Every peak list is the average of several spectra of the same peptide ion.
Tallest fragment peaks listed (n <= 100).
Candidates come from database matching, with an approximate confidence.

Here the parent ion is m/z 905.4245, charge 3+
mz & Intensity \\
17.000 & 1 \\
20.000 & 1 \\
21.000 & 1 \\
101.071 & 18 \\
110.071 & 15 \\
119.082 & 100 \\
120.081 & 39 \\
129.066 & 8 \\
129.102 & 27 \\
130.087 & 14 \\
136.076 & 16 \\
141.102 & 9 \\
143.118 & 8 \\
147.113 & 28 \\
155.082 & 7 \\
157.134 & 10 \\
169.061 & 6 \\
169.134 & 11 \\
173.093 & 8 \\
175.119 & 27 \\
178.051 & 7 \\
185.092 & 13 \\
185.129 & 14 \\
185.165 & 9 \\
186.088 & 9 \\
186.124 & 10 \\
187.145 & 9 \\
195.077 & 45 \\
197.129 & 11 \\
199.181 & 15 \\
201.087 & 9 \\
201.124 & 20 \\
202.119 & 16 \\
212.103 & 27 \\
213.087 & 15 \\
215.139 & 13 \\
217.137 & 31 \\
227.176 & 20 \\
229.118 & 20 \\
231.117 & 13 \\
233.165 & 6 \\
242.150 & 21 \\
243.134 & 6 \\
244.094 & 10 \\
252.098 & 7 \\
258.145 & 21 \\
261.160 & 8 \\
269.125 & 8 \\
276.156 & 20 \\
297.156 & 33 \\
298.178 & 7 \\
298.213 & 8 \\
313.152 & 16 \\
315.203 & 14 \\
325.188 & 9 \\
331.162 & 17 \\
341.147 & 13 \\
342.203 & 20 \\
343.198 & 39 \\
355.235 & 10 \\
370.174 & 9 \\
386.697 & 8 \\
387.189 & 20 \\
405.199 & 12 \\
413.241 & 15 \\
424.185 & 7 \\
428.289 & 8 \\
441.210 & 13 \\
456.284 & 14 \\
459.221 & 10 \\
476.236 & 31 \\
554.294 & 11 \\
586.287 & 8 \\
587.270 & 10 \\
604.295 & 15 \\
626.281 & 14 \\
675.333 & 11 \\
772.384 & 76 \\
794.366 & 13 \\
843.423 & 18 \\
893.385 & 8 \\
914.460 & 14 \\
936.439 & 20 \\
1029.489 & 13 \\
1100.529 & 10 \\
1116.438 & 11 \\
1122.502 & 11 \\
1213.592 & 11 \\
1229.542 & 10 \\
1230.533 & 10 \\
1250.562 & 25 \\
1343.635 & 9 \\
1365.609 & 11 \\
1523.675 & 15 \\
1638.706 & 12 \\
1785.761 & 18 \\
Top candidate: TQTGALIMIFDSADGAADAAPAQAEEK, carrying a sodium ion in place of a proton (+21.982 Da) at an undetermined site (99%)
Protein's organism: Escherichia coli
Peak assignments: 101.071 Imm-Q | 120.081 Imm-F | 129.102 y1-H2O+ | 130.087 y1-NH3+ | 147.113 y1+ | 202.119 a2+ | 212.103 b2-H2O+ | 213.087 b2-NH3+ | 242.150 int GAL | 258.145 y2-H2O+ | 276.156 y2+ | 297.156 int PAQ | 298.213 int ALI | 313.152 b3-H2O+ | 331.162 b3+ | 343.198 int TGAL | 355.235 int GALI | 370.174 b4-H2O+ | 386.697 y7++ | 387.189 y3-H2O+ | 405.199 y3+ | 441.210 b5-H2O+ | 459.221 b5+ | 476.236 y4+ | 554.294 b6-H2O+ | 586.287 y12++ | 587.270 y5-NH3+ | 604.295 y5+ | 626.281 int PAQAEE | 675.333 y6+ | 772.384 y7+ | 843.423 y8+ | 893.385 y18++ | 914.460 y9+ | 1029.489 y10+ | 1100.529 y11+ | 1523.675 y16+ | 1785.761 y18+

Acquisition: Organism: Escherichia coli. Fragmentation used: HCD.